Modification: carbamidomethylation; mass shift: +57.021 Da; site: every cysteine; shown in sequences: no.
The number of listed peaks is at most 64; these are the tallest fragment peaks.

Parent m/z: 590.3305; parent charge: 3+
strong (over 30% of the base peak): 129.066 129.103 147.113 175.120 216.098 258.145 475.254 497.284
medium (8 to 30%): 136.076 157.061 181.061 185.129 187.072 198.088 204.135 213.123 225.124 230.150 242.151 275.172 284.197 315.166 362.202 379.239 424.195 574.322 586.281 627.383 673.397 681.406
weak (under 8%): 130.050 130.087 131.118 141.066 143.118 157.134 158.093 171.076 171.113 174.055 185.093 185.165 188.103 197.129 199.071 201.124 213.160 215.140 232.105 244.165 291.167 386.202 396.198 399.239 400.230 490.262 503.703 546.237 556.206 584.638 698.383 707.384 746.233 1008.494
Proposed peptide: AGSAHAVLLANHGPVVAGK - confident, 99%
Elemental formula: C78H129N25O22; Error: -2.7 ppm; Intensity explained: 40%; Bond coverage: 9 of 18; Source protein: 3-oxo-tetronate 4-phosphate decarboxylase (Pden_3382, A1B7G1); Organism: Paracoccus denitrificans; Neutral mass: 1767.970 Da; Residues the ladder does not order: A1-G2, A4-H5, A6-L8, L9-H12, G13-V15
Ions assigned:
- 147.11: y1
- 204.14: y2
- 275.17: y3
- 627.38: y7
- 673.40: y14++
- 129.07: b2
- 216.10: b3
- 424.20: b5
- 707.38: b8
- 698.38: b15++
- 129.10: y1-H2O
- 130.09: y1-NH3
- 258.15: y3-NH3
- 198.09: b3-H2O
- 188.10: a3
- 396.20: a5
- 284.20: AVL internal

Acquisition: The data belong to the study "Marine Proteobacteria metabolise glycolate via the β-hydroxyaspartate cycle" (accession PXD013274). The sample originates from Paracoccus denitrificans PD1222. The sample: strain: PD1222; material: cells; time: mid-exponential phase; extract: SDS lysate, tryptic peptides (SP3). Proteins were subjected to digestion with trypsin. The mass spectrometer used for acquisition was Q Exactive.